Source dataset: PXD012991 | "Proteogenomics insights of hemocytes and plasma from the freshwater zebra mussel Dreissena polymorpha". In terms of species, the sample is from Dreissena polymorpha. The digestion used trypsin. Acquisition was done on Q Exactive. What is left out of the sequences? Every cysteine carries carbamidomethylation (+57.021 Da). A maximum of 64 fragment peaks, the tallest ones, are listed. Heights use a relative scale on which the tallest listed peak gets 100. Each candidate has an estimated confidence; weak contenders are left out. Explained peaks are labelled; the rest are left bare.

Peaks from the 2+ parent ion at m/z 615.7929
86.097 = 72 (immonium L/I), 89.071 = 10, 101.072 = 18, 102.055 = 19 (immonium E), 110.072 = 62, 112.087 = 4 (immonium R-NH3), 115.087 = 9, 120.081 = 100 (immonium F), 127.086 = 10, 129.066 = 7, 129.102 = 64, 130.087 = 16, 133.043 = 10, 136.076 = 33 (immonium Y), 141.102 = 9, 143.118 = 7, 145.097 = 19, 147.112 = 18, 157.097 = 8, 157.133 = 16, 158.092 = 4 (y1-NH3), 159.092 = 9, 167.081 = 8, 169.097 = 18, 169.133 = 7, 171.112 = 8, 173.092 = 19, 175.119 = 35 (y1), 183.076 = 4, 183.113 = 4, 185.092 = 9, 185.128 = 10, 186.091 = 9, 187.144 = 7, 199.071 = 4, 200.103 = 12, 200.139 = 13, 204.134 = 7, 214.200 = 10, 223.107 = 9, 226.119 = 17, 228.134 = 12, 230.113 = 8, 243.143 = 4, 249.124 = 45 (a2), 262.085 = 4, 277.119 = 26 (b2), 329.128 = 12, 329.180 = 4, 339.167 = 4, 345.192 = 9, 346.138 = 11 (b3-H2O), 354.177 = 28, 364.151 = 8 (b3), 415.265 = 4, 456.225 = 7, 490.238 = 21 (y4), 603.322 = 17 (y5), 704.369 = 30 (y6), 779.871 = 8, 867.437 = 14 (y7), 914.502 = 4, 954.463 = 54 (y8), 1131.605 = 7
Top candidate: FESYTLSNNR
Confidence: 0.99
Modifications: none
Elemental formula: C53H79N15O19
Monoisotopic mass: 1229.5677 Da
Precursor error: +2.9 ppm
Backbone bonds with an ion: 6 of 9
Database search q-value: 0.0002
Source protein: SLIT-ROBO Rho GTPase activating protein (DPMN_005058, A0A9D4MPM5)
Location: 410-419
Measured neutral mass: 1229.571 Da